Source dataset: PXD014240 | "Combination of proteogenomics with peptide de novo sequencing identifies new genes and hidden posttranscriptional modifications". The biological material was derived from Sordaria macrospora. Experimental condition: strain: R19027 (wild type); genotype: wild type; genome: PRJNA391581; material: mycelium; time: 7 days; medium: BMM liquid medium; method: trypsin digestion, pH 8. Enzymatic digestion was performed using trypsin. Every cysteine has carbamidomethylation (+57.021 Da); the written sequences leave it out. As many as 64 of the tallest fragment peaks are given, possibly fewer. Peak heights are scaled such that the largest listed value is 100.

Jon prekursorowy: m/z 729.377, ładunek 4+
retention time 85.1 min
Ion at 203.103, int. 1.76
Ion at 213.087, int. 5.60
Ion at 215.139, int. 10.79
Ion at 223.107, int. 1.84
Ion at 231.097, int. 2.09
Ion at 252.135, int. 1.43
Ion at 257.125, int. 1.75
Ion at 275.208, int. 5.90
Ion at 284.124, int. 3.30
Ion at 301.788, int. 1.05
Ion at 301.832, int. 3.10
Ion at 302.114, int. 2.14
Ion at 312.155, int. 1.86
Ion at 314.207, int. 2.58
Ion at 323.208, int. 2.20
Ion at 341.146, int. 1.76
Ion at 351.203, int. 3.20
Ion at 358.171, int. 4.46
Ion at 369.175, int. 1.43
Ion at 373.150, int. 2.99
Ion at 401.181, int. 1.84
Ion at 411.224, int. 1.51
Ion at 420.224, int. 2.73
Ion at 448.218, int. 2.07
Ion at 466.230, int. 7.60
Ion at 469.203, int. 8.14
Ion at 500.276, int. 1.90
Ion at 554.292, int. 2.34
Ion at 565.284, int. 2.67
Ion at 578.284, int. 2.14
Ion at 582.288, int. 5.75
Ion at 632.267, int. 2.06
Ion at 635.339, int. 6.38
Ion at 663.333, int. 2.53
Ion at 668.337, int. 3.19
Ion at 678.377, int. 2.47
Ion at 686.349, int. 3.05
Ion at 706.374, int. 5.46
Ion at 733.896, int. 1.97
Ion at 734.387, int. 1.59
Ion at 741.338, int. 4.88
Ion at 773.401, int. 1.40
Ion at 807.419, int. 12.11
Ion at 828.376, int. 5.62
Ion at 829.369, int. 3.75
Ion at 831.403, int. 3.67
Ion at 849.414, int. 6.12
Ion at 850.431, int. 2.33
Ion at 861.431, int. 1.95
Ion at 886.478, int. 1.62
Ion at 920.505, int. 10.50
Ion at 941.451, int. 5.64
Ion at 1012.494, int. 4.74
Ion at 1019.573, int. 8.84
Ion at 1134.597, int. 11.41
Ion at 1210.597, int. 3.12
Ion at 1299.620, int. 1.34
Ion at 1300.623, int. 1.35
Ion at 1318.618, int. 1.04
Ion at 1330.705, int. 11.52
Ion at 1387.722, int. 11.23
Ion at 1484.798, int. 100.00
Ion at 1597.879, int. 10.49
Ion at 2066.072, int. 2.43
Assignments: internal PD = 213.087 | b2 = 215.139 | internal PGP = 252.135 | internal AGQ = 257.125 | y2 = 275.208 | internal PDA = 284.124 | internal WD = 302.114 | internal PVD = 312.155 | b3 = 314.207 | internal PDAG = 341.146 | internal PGPV = 351.203 | internal GPVD = 369.175 | internal WDA = 373.150 | internal VWD = 401.181 | internal PVDV = 411.224 | internal PGPVD = 466.230 | internal PDAGQ = 469.203 | internal PDAGQL = 582.288 | y6 = 635.339 | b6-H2O = 668.337 | b6 = 686.349 | y7 = 706.374 | y15-H2O++ = 733.896 | y15-NH3++ = 734.387 | y8 = 807.419 | b7-H2O = 831.403 | b7 = 849.414 | y9 = 920.505 | y10 = 1019.573 | y11 = 1134.597 | y15 = 1484.798 | y16 = 1597.879 | y21 = 2066.072
Peptide call: TLVWDAYPDAGQLPGPVDVLTAGTSDKK
Confidence: 0.99
Monoisotopic mass: 2913.4760 Da
Share of listed intensity explained: 72%
Bond coverage: 13 of 27
Source protein: Cellular morphogenesis protein (SMACR_00426, A0A8S8ZSJ4)
Residues: 1027-1054
Protein's organism: Sordaria macrospora
Neutral mass: 2913.479 Da
Stretches of unproven order: T1-L2, W4-A6, P8-Q12, P14-V17, G23-D26
Probable second peptide in the scan: TETSLLQISSLALSYDQSTK [z=3] - b2 = 231.097 | y6 = 741.338 | b7 = 773.401 | y7 = 828.376 | y8 = 941.451 | y9 = 1012.494